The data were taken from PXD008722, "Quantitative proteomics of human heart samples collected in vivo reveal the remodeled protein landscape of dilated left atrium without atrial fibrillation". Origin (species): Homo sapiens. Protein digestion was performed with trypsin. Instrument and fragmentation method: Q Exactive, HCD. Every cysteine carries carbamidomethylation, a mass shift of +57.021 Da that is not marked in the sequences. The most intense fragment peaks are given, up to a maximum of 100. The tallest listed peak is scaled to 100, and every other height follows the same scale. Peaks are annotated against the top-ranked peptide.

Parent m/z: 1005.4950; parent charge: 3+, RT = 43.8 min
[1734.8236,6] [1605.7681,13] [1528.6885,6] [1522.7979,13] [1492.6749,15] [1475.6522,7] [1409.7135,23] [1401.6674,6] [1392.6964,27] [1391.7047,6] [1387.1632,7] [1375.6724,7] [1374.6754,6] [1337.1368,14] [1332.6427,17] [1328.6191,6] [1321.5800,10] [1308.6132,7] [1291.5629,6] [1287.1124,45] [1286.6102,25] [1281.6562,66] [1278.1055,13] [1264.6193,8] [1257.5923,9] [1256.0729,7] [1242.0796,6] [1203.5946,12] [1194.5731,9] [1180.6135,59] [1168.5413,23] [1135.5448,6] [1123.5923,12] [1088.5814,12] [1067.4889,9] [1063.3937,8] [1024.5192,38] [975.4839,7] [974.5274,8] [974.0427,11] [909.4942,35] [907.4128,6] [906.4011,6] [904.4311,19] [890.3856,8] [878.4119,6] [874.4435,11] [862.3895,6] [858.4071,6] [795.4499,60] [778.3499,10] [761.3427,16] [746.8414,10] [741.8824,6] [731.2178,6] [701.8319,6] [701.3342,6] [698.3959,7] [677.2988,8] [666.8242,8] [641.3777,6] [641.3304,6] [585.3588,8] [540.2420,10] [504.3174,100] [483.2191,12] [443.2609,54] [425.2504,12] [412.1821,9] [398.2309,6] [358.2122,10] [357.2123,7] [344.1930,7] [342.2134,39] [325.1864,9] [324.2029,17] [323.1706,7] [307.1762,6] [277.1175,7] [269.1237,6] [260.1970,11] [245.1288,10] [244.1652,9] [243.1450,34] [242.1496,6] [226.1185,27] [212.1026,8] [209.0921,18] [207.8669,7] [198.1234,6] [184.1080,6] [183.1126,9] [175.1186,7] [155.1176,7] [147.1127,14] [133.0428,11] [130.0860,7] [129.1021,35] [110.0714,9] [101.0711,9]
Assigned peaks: {"147.1127": "y1 +K", "260.1970": "y2 +I", "504.3174": "y4 +PF", "641.3777": "y5 +H", "698.3959": "y6 +G", "795.4499": "y7 +P", "398.2309": "y7^2", "909.4942": "y8 +N", "1024.5192": "y9 +D", "1123.5923": "y10 +V", "1180.6135": "y11 +G", "1281.6562": "y12 +T", "641.3304": "y12^2", "1409.7135": "y13 +Q", "1522.7979": "y14 +I", "1286.6102": "y23^2", "1337.1368": "y24^2 +T", "243.1450": "b2 +NK", "342.2134": "b3 +V", "443.2609": "b4 +T", "874.4435": "b8", "975.4839": "b9 +T", "1088.5814": "b10 +L", "1203.5946": "b11 +D", "1332.6427": "b12 +Q[Deamidated]", "666.8242": "b12^2", "1492.6749": "b13 +C", "746.8414": "b13^2", "1605.7681": "b14 +I", "1256.0729": "b23^2", "129.1021": "y1-H2O", "130.0860": "y1-NH3", "1264.6193": "y12-NH3", "1391.7047": "y13-H2O", "1392.6964": "y13-NH3", "1278.1055": "y23-NH3^2", "1328.6191": "y24-NH3^2", "226.1185": "b2-NH3", "324.2029": "b3-H2O", "325.1864": "b3-NH3", "425.2504": "b4-H2O", "1475.6522": "b13-NH3", "858.4071": "b15-H2O^2", "184.1080": "int PN-CO", "212.1026": "int PN", "242.1496": "int IQ", "245.1288": "int PF", "269.1237": "int PNG", "358.2122": "int PFI", "101.0711": "Q immonium", "110.0714": "H immonium", "133.0428": "C(cam) immonium", "1287.1124": "y23^2+i"}
Interpretation: NKVTPNGYTLDQ[Deamidated]CIQTGVDNPGHPFIK, probability 98%
Modifications: deamidation on Q12 | Molecular formula: C132H204N36O43S | Intensity explained: 72% | Cleavages seen: 21 of 26 | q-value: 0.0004 | Protein: Creatine kinase S-type, mitochondrial (CKMT2, P17540) | Measured neutral mass: 3013.463 Da